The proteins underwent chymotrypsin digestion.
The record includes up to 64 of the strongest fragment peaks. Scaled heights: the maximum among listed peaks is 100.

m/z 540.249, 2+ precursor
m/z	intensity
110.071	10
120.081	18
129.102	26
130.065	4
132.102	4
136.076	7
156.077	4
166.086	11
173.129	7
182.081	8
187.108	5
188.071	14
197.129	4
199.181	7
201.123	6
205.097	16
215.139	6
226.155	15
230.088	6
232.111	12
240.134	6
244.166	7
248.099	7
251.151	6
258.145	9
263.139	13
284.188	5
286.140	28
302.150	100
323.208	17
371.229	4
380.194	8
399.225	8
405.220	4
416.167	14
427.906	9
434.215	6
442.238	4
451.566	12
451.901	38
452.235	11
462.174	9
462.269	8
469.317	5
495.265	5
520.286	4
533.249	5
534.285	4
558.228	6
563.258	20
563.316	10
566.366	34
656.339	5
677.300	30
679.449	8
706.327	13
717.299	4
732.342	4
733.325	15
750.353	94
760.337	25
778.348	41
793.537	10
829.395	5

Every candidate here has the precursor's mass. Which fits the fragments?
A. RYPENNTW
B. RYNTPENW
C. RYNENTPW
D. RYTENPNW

C fits best. Matching b and y ions: 2 for A, 3 for B, 6 for C and 2 for D.

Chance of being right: 98%
Identified fragments: 136.076 immonium Y, 205.097 y1, 302.150 y2, 434.215 b3, 563.258 b4, 677.300 b5, 750.353 a6, 778.348 b6